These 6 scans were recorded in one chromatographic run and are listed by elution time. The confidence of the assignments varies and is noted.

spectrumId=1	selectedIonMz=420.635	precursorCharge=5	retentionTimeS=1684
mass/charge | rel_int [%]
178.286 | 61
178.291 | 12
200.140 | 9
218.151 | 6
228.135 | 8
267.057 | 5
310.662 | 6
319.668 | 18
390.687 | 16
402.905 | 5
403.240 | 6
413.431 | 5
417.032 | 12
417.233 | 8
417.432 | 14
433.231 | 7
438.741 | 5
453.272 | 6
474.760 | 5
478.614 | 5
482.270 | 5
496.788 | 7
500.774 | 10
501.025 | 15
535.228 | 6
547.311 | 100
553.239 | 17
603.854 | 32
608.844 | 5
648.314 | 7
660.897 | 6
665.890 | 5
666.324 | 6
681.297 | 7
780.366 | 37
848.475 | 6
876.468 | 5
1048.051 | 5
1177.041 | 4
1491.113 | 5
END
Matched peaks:
- y2-H2O, 200.140
- y2, 218.151
- IN internal, 228.135
- b8 2+, 390.687
- y11 3+, 402.905
- y11 3+ 13C, 403.240
- prec-H2O 5+, 417.032
- prec-NH3 5+, 417.233
- prec-NH3 5+ 13C, 417.432
- y8 2+, 453.272
- y13 3+, 478.614
- y9 2+, 496.788
- b6-H2O, 535.228
- y10 2+, 547.311
- b6, 553.239
- y11 2+, 603.854
- b7-H2O, 648.314
- b7, 666.324
- b8, 780.366
Top hit: VDHGGSINILTSHRPSPLAK
P(correct): 90%
Formula: C91H151N29O28

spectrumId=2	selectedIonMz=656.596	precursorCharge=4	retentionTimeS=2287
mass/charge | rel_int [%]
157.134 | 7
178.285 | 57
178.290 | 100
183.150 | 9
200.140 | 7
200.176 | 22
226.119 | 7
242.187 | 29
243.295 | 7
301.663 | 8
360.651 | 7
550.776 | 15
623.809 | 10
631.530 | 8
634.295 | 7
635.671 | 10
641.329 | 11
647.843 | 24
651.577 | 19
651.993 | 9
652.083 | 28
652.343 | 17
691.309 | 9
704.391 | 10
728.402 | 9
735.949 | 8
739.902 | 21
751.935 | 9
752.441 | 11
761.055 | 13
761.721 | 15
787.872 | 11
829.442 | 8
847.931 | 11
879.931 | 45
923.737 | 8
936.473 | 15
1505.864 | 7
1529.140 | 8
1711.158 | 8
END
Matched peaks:
- b6, 634.295
- y11 2+, 647.843
- prec-H2O 4+, 652.083
- prec-NH3 4+, 652.343
- b7, 691.309
- y12 2+, 704.391
- y13 2+, 739.902
Top hit: EKMGSTGIGNGIAIPHGKLEEDTLR
P(correct): 60%

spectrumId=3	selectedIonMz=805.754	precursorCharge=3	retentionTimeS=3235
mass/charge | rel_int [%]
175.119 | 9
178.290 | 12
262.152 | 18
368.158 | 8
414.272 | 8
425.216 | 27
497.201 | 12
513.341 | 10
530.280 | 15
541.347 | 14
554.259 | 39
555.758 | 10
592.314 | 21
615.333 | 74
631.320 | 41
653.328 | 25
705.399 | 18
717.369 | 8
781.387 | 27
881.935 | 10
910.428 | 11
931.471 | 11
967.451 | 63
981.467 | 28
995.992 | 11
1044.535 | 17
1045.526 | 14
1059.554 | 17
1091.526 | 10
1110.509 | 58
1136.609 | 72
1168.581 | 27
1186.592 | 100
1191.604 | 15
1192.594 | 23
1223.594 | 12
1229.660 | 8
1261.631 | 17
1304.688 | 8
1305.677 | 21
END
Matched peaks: no ion series assigned
Top hit: no peptide assigned

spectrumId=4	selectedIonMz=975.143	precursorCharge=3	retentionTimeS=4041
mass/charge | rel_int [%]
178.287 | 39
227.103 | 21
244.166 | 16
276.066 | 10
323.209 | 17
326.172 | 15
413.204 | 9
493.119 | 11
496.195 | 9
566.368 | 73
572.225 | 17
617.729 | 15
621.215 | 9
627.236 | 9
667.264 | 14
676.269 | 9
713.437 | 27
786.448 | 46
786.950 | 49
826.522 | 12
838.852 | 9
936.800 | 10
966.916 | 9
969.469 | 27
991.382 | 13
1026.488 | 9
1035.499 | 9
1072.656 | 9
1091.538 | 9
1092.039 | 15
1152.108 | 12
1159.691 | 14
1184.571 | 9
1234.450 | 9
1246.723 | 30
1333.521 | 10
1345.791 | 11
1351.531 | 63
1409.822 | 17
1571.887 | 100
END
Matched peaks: no ion series assigned
Top hit: none found
Some peaks fit a peptide that may have been co-isolated: DC[+57.0215]GC[+57.0215]KPC[+57.0215]IC[+57.0215]TVPEVSSVFIFPPKPK, 3+, precursor 974.81. Ions: y2 244.166, b2 276.066, b4 493.119, y5 566.368, b5 621.215, y6 713.437, y7 826.522, b8 991.382, y9 1072.656, y10 1159.691, y11 1246.723, y12 1345.791, b11 1351.531, y14 1571.887

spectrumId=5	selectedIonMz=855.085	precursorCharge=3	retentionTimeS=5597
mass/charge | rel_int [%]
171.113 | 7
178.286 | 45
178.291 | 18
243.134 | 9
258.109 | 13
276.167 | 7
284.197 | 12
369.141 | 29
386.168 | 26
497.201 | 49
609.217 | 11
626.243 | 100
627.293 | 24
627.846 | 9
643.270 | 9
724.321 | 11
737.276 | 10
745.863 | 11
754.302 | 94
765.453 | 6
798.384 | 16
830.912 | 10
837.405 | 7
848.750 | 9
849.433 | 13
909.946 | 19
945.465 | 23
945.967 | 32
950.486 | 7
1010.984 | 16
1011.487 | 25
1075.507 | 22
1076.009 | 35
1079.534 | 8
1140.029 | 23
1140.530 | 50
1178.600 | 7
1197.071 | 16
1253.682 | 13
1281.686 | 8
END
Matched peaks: no ion series assigned
Top hit: unknown

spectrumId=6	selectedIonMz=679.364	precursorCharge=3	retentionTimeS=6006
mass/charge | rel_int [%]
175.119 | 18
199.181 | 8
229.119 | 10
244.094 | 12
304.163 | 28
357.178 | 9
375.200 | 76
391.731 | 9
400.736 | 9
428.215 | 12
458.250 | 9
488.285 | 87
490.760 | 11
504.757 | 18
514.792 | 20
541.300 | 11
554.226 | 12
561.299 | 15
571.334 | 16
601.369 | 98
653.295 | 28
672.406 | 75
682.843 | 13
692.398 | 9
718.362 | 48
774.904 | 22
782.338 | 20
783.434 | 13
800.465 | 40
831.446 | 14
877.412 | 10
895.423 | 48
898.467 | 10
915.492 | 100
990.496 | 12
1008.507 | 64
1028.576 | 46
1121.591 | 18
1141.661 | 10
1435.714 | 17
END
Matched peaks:
- y1, 175.119
- y6-H2O 2+, 391.731
- y6 2+, 400.736
- y5, 672.406
- y6-NH3, 783.434
- y6, 800.465
- y16 2+, 831.446
Top hit: M[+15.9949]NLTPGGNAPVPAQELRVR
P(correct): 25%

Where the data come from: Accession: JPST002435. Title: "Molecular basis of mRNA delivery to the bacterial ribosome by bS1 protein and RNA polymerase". Sample source (organism): Escherichia coli. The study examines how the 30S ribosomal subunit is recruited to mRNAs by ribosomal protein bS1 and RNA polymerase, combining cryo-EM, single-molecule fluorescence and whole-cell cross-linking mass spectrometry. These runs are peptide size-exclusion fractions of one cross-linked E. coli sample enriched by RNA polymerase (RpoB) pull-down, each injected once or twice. Experimental condition: fraction: peptide SEC fraction 8. Proteolysis was carried out with trypsin. Instrument: Orbitrap Fusion Lumos (fragmentation by HCD).